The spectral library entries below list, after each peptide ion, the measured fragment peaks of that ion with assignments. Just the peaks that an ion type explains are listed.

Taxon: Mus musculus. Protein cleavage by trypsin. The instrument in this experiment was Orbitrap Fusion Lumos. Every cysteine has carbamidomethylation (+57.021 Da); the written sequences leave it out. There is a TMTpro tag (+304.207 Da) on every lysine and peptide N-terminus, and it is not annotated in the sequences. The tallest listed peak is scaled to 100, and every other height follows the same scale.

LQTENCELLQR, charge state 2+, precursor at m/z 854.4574
101.071	12	Q immonium
102.056	12	E immonium
175.120	100	y1
286.154	22	y2-NH3
303.180	16	y2
305.216	38	whole tag
390.305	41	a1
404.127	18	int. ENC
416.263	17	y3
418.301	61	b1
529.347	56	y4
546.356	37	b2
647.408	17	b3
776.456	26	b4
818.424	13	y6
819.424	13	y6 M+1
890.489	13	b5
891.487	14	b5 M+1
915.446	17	y7-NH3
932.460	34	y7
1162.556	16	y9
1179.575	20	b7
1290.633	15	y10
How sure: 0.99

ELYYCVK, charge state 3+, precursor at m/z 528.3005
136.076	100	Y immonium
305.216	24	whole tag
434.259	29	b1
451.322	65	y1
547.344	41	b2
550.390	13	y2
682.414	10	a3
710.412	41	b3
How sure: 0.95

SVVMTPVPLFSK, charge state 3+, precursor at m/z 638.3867
104.053	23	M immonium
120.081	20	F immonium
169.135	21	int. PV-CO
181.097	4	int. TP-H2O
183.150	68	int. PL-CO
197.129	8	int. PV
199.108	4	int. TP
211.145	36	int. PL
215.086	14	int. MT-H2O
233.097	3	int. MT
305.216	18	whole tag
364.253	4	a1
392.248	21	b1
448.280	6	y5^2
451.324	35	y1
463.318	10	a2
473.304	7	b2-H2O
491.316	58	b2
538.354	68	y2
562.391	10	a3
590.386	100	b3
667.412	4	y3-H2O
685.423	83	y3
721.427	62	b4
794.477	7	a5
798.506	20	y4
804.464	47	b5-H2O
822.475	55	b5
895.562	40	y5
919.530	4	b6
1018.606	11	b7
How sure: 0.99